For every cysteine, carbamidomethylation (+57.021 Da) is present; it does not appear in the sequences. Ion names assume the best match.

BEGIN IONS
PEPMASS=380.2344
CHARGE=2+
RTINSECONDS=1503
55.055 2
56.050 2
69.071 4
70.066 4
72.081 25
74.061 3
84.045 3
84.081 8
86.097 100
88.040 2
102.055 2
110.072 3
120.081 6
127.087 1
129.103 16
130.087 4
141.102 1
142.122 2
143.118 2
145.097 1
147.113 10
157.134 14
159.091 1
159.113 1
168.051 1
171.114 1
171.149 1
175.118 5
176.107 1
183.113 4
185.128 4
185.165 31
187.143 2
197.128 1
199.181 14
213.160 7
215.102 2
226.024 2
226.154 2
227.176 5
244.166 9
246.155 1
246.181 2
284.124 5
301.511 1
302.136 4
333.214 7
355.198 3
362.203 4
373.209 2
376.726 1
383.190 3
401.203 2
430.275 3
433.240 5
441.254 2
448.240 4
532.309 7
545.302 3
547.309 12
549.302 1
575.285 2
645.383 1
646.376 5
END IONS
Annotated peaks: y1 = 147.11, y2 = 246.18, y3 = 333.21, y4 = 448.24, y5 = 547.31, y6 = 646.38, b2 = 213.16, y1-H2O = 129.10, y1-NH3 = 130.09, a2 = 185.17, internal VD = 215.10, internal VDS-H2O = 284.12, internal VDS = 302.14, internal VVDS = 401.20, imm. V = 72.08, imm. K-NH3 = 84.08, imm. L/I = 86.10, imm. D = 88.04
Potential peptides:
1. IVVDSVK	99%
Calculated monoisotopic mass: 758.4538 Da
Bonds covered: 6 of 6
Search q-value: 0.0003
Protein match: Bifunctional metallophosphatase/5'-nucleotidase (OGH68_16945, A0ABY6I8I0)
Protein positions: 528-534
Precursor neutral mass: 758.454 Da
Order not fixed by the main ion series: none

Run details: The biological source of the sample is Streptomyces peucetius subsp. caesius. The digest was prepared with trypsin. Peptides were fragmented with HCD and the spectra were recorded on Q Exactive HF.